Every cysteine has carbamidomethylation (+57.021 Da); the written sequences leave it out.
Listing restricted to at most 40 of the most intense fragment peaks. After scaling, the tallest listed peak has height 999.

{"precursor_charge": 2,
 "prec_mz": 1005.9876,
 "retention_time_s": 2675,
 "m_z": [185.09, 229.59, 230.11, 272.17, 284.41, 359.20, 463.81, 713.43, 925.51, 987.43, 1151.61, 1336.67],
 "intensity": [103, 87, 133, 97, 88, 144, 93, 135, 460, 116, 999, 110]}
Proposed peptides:
  QTTAEGSANPEPDQILSPR (prob. 0.90)
Molecular formula: C83H135N25O33 | Precursor mass error: -2.4 ppm | Share of listed intensity explained: 85% | Cleavages seen: 7 of 18 | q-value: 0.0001 | Measured neutral mass: 2009.961 Da | Order not fixed by the main ion series: Q1-T2, T3-S7, A8-N9, P10-E11, P12-D13, Q14-L16, P18-R19
Peak assignments:
- y(10), 1151.61
- y(8), 925.51
- y(3), 359.20
- y(6), 713.43
- b(2), 230.11
- y(12), 1336.67
- int. SP, 185.09
- y(2), 272.17

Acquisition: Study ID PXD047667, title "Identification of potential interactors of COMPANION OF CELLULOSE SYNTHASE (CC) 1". Species of origin: Arabidopsis thaliana. Conditions of this sample: material: seedlings; time: 10 days growth; medium: liquid half-strength Murashige and Skoog with 1% sucrose; extract: microsomal fraction, anti-GFP immunoprecipitation. Peptides were produced with trypsin as the protease. The instrument was Q Exactive HF, and the fragmentation method was HCD.